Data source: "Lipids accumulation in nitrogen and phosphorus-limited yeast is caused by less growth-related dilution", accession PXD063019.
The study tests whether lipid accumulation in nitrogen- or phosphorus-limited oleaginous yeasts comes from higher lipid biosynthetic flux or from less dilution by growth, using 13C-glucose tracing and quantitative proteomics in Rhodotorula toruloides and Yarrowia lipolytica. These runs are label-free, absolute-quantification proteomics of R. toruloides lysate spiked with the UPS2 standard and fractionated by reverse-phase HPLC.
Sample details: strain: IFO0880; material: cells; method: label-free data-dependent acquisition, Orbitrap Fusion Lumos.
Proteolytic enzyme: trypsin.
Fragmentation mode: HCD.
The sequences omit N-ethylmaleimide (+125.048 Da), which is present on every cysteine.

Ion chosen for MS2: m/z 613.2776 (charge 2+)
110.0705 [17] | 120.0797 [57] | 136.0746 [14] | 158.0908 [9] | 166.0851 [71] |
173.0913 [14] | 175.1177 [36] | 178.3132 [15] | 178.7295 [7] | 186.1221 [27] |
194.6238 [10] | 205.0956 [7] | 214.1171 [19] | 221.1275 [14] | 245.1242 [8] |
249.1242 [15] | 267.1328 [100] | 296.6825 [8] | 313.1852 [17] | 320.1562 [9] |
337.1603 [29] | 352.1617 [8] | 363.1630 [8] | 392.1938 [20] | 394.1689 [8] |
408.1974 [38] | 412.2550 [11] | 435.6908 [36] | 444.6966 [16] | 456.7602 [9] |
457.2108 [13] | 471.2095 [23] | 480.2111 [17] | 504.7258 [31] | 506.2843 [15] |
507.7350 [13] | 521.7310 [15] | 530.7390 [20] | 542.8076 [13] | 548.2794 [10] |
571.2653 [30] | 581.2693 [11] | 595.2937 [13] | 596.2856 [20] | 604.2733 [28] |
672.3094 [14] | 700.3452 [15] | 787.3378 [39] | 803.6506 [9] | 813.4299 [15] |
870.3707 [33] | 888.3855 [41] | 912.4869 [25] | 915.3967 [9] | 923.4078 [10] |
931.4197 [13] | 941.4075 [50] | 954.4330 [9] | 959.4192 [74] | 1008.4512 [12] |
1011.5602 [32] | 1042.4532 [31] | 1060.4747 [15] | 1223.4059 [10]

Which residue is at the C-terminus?
Phenylalanine (F)

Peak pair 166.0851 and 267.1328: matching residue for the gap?
The difference is 101.0477, which corresponds to threonine (T), residue mass 101.0477.

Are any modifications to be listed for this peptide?
No modification to report.

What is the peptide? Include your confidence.
AQHAYTDTATF (high)

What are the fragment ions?
166.09 (y(1)), 267.13 (y(2)), 337.16 (b(3)), 408.20 (b(4)), 571.27 (b(5)), 672.31 (b(6)), 787.34 (b(7)), 394.17 (b(7)++), 888.39 (b(8)), 444.70 (b(8)++), 959.42 (b(9)), 480.21 (b(9)++), 1060.47 (b(10)), 530.74 (b(10)++), 249.12 (y(2)-H2O), 320.16 (y(3)-H2O), 1008.45 (y(9)-H2O), 504.73 (y(9)-H2O++), 870.37 (b(8)-H2O), 435.69 (b(8)-H2O++), 941.41 (b(9)-H2O), 471.21 (b(9)-H2O++), 1042.45 (b(10)-H2O), 521.73 (b(10)-H2O++), 931.42 (a(9)), 604.27 (precursor-H2O++), 173.09 (internal TA), 110.07 (immonium H), 120.08 (immonium F), 136.07 (immonium Y)